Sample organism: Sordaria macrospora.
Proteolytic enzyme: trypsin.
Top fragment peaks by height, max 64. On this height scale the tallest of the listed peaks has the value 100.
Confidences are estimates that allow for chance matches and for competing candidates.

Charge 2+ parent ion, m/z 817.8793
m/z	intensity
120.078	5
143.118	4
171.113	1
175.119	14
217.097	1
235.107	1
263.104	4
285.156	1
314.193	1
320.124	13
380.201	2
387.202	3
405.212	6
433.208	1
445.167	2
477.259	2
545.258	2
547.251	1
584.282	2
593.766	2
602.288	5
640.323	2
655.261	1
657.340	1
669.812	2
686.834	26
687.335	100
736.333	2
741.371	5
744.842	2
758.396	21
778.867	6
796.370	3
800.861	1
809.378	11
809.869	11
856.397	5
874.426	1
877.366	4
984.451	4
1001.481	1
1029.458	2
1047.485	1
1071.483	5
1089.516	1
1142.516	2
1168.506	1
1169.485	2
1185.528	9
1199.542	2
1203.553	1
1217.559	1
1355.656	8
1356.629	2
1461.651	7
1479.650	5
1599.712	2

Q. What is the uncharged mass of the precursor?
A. From (m/z − 1.00728) × 2 we get 1633.744 Da.

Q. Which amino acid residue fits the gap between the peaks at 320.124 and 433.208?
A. Here the gap is 113.084, a match for leucine or isoleucine (L/I) with its residue mass of 113.084.

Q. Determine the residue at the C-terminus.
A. R (arginine).

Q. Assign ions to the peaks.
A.
m/z 143.118: int(GI-CO)
m/z 171.113: int(GI)
m/z 175.119: y1
m/z 235.107: a2
m/z 263.104: b2
m/z 285.156: int(GIN)
m/z 314.193: y2-NH3
m/z 320.124: b3
m/z 405.212: a4
m/z 433.208: b4
m/z 445.167: int(NSQD)
m/z 477.259: y3-NH3
m/z 547.251: b5
m/z 584.282: int(TYYR)
m/z 640.323: y4-NH3
m/z 657.340: y4
m/z 686.834: y11++
m/z 741.371: y5-NH3
m/z 758.396: y5
m/z 856.397: y6-NH3
m/z 877.366: b8
m/z 984.451: y7-NH3
m/z 1001.481: y7
m/z 1071.483: y8-NH3
m/z 1185.528: y9-NH3

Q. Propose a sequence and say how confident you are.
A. FDGINSQDTYYRR
Chance of being right: 0.99

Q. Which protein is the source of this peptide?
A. 2',3'-cyclic-nucleotide 3'-phosphodiesterase (SMACR_03260, A0A8S9A1P6), residues 86 to 98.

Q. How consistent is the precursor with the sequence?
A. The error is -2.7 ppm, given a calculated m/z of 817.8815.

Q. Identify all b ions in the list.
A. b2, b3, b4, b5 and b8.

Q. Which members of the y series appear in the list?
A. y1, y4, y5, y7 and y11.